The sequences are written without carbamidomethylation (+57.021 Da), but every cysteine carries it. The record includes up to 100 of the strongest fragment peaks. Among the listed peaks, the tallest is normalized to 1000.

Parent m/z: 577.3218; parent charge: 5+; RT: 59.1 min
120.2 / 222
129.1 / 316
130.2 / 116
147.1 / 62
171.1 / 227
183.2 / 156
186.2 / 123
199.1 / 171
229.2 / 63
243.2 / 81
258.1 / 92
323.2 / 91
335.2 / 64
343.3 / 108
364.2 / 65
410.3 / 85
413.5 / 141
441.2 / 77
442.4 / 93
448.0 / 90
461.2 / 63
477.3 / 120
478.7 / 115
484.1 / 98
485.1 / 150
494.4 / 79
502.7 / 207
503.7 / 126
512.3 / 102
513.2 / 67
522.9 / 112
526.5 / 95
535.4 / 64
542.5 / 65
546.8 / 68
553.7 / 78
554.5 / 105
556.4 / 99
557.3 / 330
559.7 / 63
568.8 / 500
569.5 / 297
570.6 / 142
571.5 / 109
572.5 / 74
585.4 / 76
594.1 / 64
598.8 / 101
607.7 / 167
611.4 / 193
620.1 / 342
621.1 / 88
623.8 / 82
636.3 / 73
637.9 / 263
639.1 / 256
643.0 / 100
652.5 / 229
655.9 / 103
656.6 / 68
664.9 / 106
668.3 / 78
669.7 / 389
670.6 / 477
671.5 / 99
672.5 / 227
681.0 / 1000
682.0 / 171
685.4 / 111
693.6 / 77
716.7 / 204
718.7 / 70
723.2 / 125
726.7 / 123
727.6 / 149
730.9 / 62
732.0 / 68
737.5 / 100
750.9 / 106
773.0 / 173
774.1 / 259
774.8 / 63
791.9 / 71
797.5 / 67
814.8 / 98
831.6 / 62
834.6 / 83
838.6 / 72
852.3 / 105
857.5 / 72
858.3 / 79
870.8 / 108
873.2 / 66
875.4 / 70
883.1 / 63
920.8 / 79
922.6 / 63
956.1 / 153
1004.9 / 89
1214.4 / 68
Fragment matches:
- y(1) +K, 147.1
- y(5) 2+, 258.1
- y(7) 2+ +PG, 335.2
- y(8) +K, 797.5
- y(12) 2+, 620.1
- y(14) 2+ +NV, 726.7
- y(16) 3+ +FA, 557.3
- y(19) 2+ +PGS, 956.1
- y(19) 3+, 637.9
- y(20) 2+ +P, 1004.9
- b(2) +TP, 199.1
- b(4) +IE, 441.2
- b(5) +A, 512.3
- b(8) +PEH, 875.4
- b(10) 2+ +PP, 535.4
- b(13) 2+ +GSF, 681.0
- b(14) 2+ +A, 716.7
- y(1)-H2O, 129.1
- y(2)-NH3, 229.2
- y(7)-NH3, 652.5
- b(5)-H2O, 494.4
- b(8)-H2O, 857.5
- a(2), 171.1
- y(13) 2+ or y(7), 669.7
- F immonium, 120.2
Sequence: TPIEAPEHPPGSFANVVDKVKPGVVAVK - 99%
Formula: C132H212N34O38; Precursor mass error: +0.8 ppm; Cleavages seen: 14 of 27; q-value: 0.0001; Measured neutral mass: 2881.573 Da; Order not fixed by the main ion series: T1-P2, I3-E4, P6-H8, G11-S12, N15-V16, V17-V20, P22-G23, V24-V27

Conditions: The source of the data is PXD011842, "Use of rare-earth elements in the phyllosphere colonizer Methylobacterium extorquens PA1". Sample from Methylorubrum extorquens PA1. Sample details: strain: PA1; material: bacterial cells; setting: in planta (Arabidopsis thaliana phyllosphere). Digestion enzyme: trypsin. Fragmentation: HCD; instrument: Orbitrap Fusion. Fragments were measured at unit resolution, so match them within 0.5 m/z.